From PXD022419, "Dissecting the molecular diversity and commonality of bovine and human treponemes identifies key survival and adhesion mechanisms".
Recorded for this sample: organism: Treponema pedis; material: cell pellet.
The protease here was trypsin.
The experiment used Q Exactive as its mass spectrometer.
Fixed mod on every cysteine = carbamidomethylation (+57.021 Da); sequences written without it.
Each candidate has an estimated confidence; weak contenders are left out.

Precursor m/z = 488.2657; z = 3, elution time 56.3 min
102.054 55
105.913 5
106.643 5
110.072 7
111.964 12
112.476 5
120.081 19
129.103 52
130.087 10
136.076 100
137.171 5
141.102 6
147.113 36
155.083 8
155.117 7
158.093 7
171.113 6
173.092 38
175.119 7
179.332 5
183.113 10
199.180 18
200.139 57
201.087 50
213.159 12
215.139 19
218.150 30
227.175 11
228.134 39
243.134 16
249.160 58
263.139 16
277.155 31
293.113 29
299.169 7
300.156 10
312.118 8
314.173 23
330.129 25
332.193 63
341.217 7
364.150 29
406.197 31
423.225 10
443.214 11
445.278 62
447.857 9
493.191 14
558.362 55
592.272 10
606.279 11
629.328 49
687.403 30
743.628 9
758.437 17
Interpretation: LYEAEVAELINAK 99%
Mods: none; Chemical formula: C66H107N15O22; Intensity explained: 82%; Bond coverage: 10 of 12; Source protein: AMP-binding protein (TPE_0470, S6A2U2); Protein positions: 580-592
Peak annotations: immonium Y 136.076 | y3 332.193 | y4 445.278 | a2 249.160 | y2-18 200.139 | immonium E 102.054 | y5 558.362 | y1-18 129.103 | int. EA 201.087 | int. IN 228.134 | int. EA-28 173.092 | y1 147.113 | b2 277.155 | b3 406.197 | y2 218.150 | y6 687.403 | int. YE 293.113 | int. YEA 364.150 | int. EAE 330.129 | int. AEL 314.173 | int. EL-28 215.139 | int. LI-28 199.180 | y7 758.437 | int. EL 243.134 | int. YEAE 493.191 | b5 606.279 | int. LI 227.175 | int. AEV 300.156 | y1-17 130.087 | int. EAE-18 312.118 | int. LIN 341.217 | int. INA 299.169 | int. VA 171.113